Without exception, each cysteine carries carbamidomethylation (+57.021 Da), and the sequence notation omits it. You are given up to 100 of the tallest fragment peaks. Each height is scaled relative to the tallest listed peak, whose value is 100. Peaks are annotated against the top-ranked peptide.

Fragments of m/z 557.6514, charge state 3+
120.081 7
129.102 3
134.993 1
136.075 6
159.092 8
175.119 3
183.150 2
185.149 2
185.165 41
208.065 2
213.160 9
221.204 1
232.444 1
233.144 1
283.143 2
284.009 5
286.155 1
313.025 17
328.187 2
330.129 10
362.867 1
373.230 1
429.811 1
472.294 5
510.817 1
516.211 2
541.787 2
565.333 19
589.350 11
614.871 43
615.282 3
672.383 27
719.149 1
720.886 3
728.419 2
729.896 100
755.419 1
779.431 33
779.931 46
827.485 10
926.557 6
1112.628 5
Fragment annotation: y12^2 at 729.90 | y13^2 M+1 at 779.93 | y10^2 at 614.87 | a2 at 185.17 | y13^2 at 779.43 | y11^2 at 672.38 | y9^2 at 565.33 | y5 at 589.35 | internal-VDD at 330.13 | y7-NH3 at 827.49 | b2 at 213.16 | immonium W at 159.09 | immonium F at 120.08 | y8-NH3 at 926.56 | y8^2 at 472.29 | y9-NH3 at 1112.63 | y1 at 175.12 | y12-H2O^2 at 720.89 | y6-NH3 at 728.42 | internal-DDVW at 516.21 | b3 at 328.19 | y6^2 at 373.23 | internal-VW at 286.16
Top hit: IVDDVWVVRPLFGR 99%
PTMs: none
Molecular formula: C79H123N21O19
Calculated monoisotopic mass: 1669.9304 Da
Bond coverage: 9 of 13
Source protein: Acid phosphatase type 7 (ACP7, Q6ZNF0)
Taxon: Homo sapiens
Order taken from the database: P10-G13

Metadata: Sample species: Homo sapiens. The digesting enzyme was trypsin. Fragment ions were generated by HCD.